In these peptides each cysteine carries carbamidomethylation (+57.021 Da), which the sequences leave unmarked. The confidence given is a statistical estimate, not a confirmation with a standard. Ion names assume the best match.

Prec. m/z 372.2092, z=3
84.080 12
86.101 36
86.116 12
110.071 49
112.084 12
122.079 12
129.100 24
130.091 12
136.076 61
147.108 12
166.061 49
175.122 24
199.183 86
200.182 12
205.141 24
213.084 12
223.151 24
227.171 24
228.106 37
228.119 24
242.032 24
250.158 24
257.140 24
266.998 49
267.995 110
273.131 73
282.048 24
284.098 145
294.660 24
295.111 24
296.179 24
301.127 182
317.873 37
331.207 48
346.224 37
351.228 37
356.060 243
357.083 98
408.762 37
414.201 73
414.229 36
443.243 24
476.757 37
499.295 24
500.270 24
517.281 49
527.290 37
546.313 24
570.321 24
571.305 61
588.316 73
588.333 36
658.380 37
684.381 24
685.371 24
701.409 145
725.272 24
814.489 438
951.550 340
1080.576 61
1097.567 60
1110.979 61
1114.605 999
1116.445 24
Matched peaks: 175.122 is y1 +R | 331.207 is y2 +R | 517.281 is y4 +GE | 588.316 is y5 +A | 294.660 is y5²⁺ | 701.409 is y6 +I | 814.489 is y7 +L | 951.550 is y8 +H | 301.127 is b2 +YH | 414.201 is b3 +L | 527.290 is b4 +I | 443.243 is y3-NH3 | 500.270 is y4-NH3 | 570.321 is y5-H2O | 571.305 is y5-NH3 | 684.381 is y6-NH3 | 273.131 is a2 | 499.295 is a4 | 1114.605 is prec | 110.071 is Imm-H | 112.084 is Imm-R-NH3 | 136.076 is Imm-Y
Ranked matches:
1) YHLIAGERR, high
Elemental formula: C49H79N17O13
Monoisotopic mass: 1113.6043 Da
Matched intensity: 61%
Bond coverage: 7 of 8
Protein's organism: Helicobacter pylori

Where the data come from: Sample conditions: organism: Helicobacter pylori. Peptides were generated by digestion with trypsin.